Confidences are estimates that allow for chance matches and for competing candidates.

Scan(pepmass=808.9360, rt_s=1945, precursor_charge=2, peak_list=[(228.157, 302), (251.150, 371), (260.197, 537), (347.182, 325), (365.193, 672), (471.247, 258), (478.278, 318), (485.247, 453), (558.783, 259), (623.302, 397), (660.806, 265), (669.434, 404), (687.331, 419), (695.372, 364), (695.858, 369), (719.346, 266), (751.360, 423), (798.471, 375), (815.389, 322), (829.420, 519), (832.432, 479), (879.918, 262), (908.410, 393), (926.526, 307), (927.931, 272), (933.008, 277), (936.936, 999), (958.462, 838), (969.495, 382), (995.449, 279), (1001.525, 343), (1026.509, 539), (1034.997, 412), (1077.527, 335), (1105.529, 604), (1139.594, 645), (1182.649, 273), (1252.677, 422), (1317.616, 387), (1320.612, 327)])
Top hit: NLHLLTTQGDYTLK (0.90)
PTMs: none
Calculated mass: 1615.8570 Da
Precursor mass error: +0.3 ppm
Share of listed intensity explained: 23%
Cleavages seen: 5 of 13
Assigned peaks:
ion	m/z
y2+	260.20
b3-H2O+	347.18
b3+	365.19
b4+	478.28
y12++	695.37
y9+	1026.51
y10+	1139.59
y11+	1252.68
Likely interfering peptide: GDGPVHGVIHFEQQQEGGPVVLK [z=3] - y7+ 669.43, b8+ 719.35, y8+ 798.47, b9+ 832.43, y9+ 926.53, b10+ 969.50, y11+ 1182.65

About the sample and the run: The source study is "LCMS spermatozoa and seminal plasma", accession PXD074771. The sample analysed here came from Equus caballus. Paired proteomic comparison of seminal plasma and spermatozoa fractions obtained from the same ejaculates of adult stallions. The aim is to compare abundance-based functional specialization between the two semen compartments. Sample details: material: seminal plasma. The protease used was trypsin. Instrument used: Q Exactive HF. Fragmentation used: HCD.